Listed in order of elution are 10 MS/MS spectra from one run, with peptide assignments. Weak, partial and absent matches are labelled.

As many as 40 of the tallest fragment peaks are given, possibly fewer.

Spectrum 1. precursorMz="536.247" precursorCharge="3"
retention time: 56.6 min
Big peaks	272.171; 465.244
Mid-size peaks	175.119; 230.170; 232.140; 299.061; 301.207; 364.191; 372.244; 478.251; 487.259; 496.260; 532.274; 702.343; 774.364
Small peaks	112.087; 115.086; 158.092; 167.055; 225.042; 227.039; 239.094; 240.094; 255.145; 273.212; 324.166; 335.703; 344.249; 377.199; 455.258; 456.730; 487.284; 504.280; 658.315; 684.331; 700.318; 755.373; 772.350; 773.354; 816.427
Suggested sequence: [TMT6plex]-GPGGGGGGGGGM[Oxidation]SGPM[Oxidation]R
Estimated confidence: possible
Next best: none close
Fragment matches: 175.119 y1 | 158.092 y1-NH3 | 112.087 Imm-R-NH3 | 230.170 whole tag

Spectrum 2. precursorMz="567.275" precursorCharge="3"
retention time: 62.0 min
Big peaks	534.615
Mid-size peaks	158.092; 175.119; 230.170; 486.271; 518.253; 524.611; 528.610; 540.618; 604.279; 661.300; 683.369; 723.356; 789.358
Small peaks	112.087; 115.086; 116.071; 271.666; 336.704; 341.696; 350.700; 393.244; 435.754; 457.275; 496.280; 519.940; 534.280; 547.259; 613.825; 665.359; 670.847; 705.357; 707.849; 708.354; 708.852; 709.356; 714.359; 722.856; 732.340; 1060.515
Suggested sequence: [TMT6plex]-S[Phospho]SRGTIGAGGGGGGGSR
Estimated confidence: likely
Next best: [TMT6plex]-SS[Phospho]RGTIGAGGGGGGGSR (unlikely)
The site of the modification is ambiguous.
Fragment matches for the leading candidate: 175.119 y1 | 547.259 y7 | 604.279 y8 | 661.300 y9 | 732.340 y10 | 789.358 y11 | 1060.515 y14 | 158.092 y1-NH3 | 271.666 b3-H3PO4^2 | 350.700 b5-H3PO4^2 | 435.754 b7-H3PO4^2 | 613.825 b13-H3PO4^2 | 670.847 b15-H3PO4^2 | 714.359 b16-H3PO4^2 | 534.615 prec-H3PO4^3 | 112.087 Imm-R-NH3 | 230.170 whole tag

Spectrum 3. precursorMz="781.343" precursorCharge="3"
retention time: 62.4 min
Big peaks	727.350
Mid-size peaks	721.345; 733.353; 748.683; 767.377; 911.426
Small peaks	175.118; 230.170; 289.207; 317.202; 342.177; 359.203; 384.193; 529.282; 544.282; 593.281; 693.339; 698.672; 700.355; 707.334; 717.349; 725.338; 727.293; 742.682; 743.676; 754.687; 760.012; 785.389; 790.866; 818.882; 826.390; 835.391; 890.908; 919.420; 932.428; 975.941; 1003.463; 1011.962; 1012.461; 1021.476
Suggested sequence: [TMT6plex]-SM[Oxidation]EAGGGGGGGGGGS[Phospho]RPGSANPSR
Estimated confidence: possible
Next best: [TMT6plex]-SM[Oxidation]EAGGGGGGGGGGSRPGS[Phospho]ANPSR (unlikely)
The site of the modification is ambiguous.
Fragment matches for the leading candidate: 175.118 y1 | 359.203 y3 | 544.282 y5 | 785.389 y8 | 317.202 b1 | 593.281 b3 | 342.177 y3-NH3 | 767.377 y8-H2O | 384.193 y8-H2O^2 | 790.866 y20-H3PO4^2 | 826.390 y21-H3PO4^2 | 890.908 y22-H3PO4^2 | 529.282 b3-CH4SO | 289.207 a1 | 748.683 prec-H3PO4^3 | 760.012 prec-CH4SO^3 | 230.170 whole tag

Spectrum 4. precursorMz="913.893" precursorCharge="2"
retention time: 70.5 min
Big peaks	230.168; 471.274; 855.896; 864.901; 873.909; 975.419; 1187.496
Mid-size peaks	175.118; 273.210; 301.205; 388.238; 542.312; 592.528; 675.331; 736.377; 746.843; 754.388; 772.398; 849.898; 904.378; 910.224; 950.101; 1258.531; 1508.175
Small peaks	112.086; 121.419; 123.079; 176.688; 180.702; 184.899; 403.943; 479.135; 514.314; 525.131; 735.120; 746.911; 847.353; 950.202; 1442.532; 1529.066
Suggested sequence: [TMT6plex]-AST[Phospho]APDAGGGGGGGGGSER
Estimated confidence: probable
Next best: none close
Backbone bonds with an ion: 8 of 18
Order not fixed by the main ion series: P5-D6, G9-E18
Fragment matches: 175.118 y1 | 847.353 y11 | 904.378 y12 | 975.419 y13 | 1187.496 y15 | 1258.531 y16 | 301.205 b1 | 388.238 b2 | 471.274 b3-H3PO4 | 542.312 b4-H3PO4 | 754.388 b6-H3PO4 | 273.210 a1 | 864.901 prec-H3PO4^2 | 112.086 Imm-R-NH3 | 230.168 whole tag

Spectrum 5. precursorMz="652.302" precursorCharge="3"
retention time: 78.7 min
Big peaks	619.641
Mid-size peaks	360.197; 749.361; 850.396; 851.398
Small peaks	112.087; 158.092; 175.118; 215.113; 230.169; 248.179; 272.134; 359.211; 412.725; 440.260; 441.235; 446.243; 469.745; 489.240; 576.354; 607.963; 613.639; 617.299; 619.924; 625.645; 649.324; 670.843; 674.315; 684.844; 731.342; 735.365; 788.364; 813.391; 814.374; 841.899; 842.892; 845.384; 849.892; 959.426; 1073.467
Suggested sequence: [TMT6plex]-ESLS[Phospho]RGGGGGGGGGAEAGGR
Estimated confidence: probable
Next best: [TMT6plex]-ES[Phospho]LSRGGGGGGGGGAEAGGR (unlikely)
The site of the modification is ambiguous.
Backbone bonds with an ion: 12 of 19
Order not fixed by the main ion series: L3-R5, G14-A15, A17-G19
Fragment matches for the leading candidate: 175.118 y1 | 360.197 y4 | 489.240 y5 | 617.299 y7 | 674.315 y8 | 731.342 y9 | 788.364 y10 | 845.384 y11 | 959.426 y13 | 1073.467 y15 | 359.211 b1 | 446.243 b2 | 158.092 y1-NH3 | 215.113 y2-NH3 | 272.134 y3-NH3 | 649.324 b14-H3PO4^2 | 684.844 b15-H3PO4^2 | 749.361 b16-H3PO4^2 | 813.391 b18-H3PO4^2 | 841.899 b19-H3PO4^2 | 619.641 prec-H3PO4^3 | 112.087 Imm-R-NH3 | 230.169 whole tag

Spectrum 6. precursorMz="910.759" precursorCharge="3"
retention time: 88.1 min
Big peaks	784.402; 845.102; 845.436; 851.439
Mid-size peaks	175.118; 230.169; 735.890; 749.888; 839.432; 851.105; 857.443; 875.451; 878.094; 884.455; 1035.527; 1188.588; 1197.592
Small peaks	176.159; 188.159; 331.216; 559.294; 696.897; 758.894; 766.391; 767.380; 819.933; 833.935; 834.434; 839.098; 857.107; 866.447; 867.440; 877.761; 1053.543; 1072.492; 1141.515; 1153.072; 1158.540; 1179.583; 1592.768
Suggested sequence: [TMT6plex]-GFLRNGAGGDGGGGAGRGGGGGGTSSAT[Phospho]R
Estimated confidence: possible
Next best: [TMT6plex]-GAGGT[Phospho]PT[Phospho]AAK[TMT6plex]GGGGGGGGGGGGGGRGGGR (unlikely)
Different peptides fit this precursor.
Fragment matches for the leading candidate: 175.118 y1 | 1179.583 b27-NH3^2 | 878.094 prec-H3PO4^3 | 230.169 whole tag

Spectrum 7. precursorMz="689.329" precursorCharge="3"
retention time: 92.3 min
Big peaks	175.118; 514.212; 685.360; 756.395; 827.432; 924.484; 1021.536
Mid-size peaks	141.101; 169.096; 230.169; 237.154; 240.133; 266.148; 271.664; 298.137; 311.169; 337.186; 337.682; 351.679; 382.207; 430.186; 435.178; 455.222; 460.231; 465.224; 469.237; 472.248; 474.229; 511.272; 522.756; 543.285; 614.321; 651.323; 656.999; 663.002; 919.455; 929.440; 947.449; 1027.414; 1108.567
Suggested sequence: [TMT6plex]-SRS[Phospho]C[Carbamidomethyl]SASPPAAAAAPAER
Estimated confidence: probable
Next best: [TMT6plex]-S[Phospho]RSC[Carbamidomethyl]SASPPAAAAAPAER (unlikely)
The site of the modification is ambiguous.
Backbone bonds with an ion: 11 of 17
Order not fixed by the main ion series: S1-R2, S3-A6, P15-E17
Fragment matches for the leading candidate: 175.118 y1 | 472.248 y4 | 543.285 y5 | 614.321 y6 | 685.360 y7 | 756.395 y8 | 827.432 y9 | 924.484 y10 | 1021.536 y11 | 511.272 y11^2 | 1108.567 y12 | 237.154 b2^2 | 455.222 y4-NH3 | 271.664 b3-H3PO4^2 | 351.679 b4-H3PO4^2 | 435.178 b5-H2O^2 | 947.449 b7-H3PO4 | 1027.414 b7-H2O | 474.229 b7-H3PO4^2 | 514.212 b7-H2O^2 | 522.756 b8-H3PO4^2 | 141.101 int. PA-CO | 169.096 int. PA | 240.133 int. PAA | 266.148 int. PPA | 298.137 int. PAE | 311.169 int. PAAA | 337.186 int. PPAA | 382.207 int. PAAAA | 230.169 whole tag

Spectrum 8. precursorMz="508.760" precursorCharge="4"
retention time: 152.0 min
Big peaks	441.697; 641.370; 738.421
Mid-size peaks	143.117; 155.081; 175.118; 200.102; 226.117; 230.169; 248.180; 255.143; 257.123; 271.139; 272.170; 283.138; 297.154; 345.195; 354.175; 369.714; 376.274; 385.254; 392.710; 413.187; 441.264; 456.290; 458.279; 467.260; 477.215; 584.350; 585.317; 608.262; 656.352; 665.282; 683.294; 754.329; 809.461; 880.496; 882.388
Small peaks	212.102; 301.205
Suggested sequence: [TMT6plex]-AS[Phospho]ASGAAGAAGAAAPGGAALPR
Estimated confidence: confident
Next best: none close
Backbone bonds with an ion: 13 of 21
Order not fixed by the main ion series: S2-G5, A7-G8, A9-A12, G17-A18
Fragment matches: 175.118 y1 | 272.170 y2 | 385.254 y3 | 456.290 y4 | 584.350 y6 | 641.370 y7 | 738.421 y8 | 369.714 y8^2 | 809.461 y9 | 880.496 y10 | 301.205 b1 | 683.294 b5 | 754.329 b6 | 882.388 b8 | 255.143 y2-NH3 | 441.264 b3-H3PO4 | 608.262 b4-H2O | 585.317 b5-H3PO4 | 665.282 b5-H2O | 656.352 b6-H3PO4 | 155.081 int. PG | 200.102 int. GAA | 212.102 int. PGG | 226.117 int. APG | 257.123 int. GAAG | 271.139 int. AAGA | 283.138 int. APGG | 297.154 int. AAPG | 354.175 int. PGGAA | 467.260 int. PGGAAL | 230.169 whole tag

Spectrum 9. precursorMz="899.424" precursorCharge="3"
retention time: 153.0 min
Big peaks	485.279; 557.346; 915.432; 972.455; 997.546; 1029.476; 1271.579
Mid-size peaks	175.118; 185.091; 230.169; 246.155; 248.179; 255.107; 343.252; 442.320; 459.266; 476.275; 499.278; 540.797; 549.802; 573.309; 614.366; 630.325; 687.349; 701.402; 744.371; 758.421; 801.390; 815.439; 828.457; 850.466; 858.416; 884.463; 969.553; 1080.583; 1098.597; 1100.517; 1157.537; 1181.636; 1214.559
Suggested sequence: [TMT6plex]-LVDGSGGS[Phospho]LTTQGGGAGGGGGGGGGGGGVAR
Estimated confidence: confident
Next best: none close
Backbone bonds with an ion: 23 of 30
Order not fixed by the main ion series: S8-Q12, G27-V29
Fragment matches: 175.118 y1 | 246.155 y2 | 459.266 y5 | 573.309 y7 | 630.325 y8 | 687.349 y9 | 744.371 y10 | 801.390 y11 | 858.416 y12 | 915.432 y13 | 972.455 y14 | 1029.476 y15 | 1100.517 y16 | 1157.537 y17 | 1214.559 y18 | 1271.579 y19 | 343.252 b1 | 442.320 b2 | 557.346 b3 | 614.366 b4 | 701.402 b5 | 758.421 b6 | 815.439 b7 | 884.463 b8-H3PO4 | 997.546 b9-H3PO4 | 1098.597 b10-H3PO4 | 230.169 whole tag

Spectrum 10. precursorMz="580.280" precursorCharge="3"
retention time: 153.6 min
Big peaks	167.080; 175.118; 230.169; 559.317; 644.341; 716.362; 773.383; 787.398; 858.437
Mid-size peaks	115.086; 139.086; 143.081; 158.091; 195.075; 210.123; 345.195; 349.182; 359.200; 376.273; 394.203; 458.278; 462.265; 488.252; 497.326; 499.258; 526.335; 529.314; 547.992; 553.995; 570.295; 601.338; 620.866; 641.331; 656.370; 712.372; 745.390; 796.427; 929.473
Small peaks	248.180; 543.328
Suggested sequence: [TMT6plex]-EEIDAAAAAAAS[Phospho]PSR
Estimated confidence: confident
Next best: none close
Backbone bonds with an ion: 8 of 14
Order not fixed by the main ion series: E1-E2, A8-S12, P13-S14
Fragment matches: 175.118 y1 | 359.200 y3 | 488.252 b2 | 601.338 b3 | 716.362 b4 | 787.398 b5 | 858.437 b6 | 929.473 b7 | 158.091 y1-NH3 | 499.258 y5-H3PO4 | 570.295 y6-H3PO4 | 641.331 y7-H3PO4 | 712.372 y8-H3PO4 | 115.086 int. AA-CO | 143.081 int. AA | 230.169 whole tag

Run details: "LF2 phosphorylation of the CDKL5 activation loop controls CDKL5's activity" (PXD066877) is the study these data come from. The sample comes from Chlamydomonas reinhardtii. The sample: method: TMT 6-plex, Q Exactive Plus. The proteins were cleaved with trypsin. Fragment ions were generated by HCD.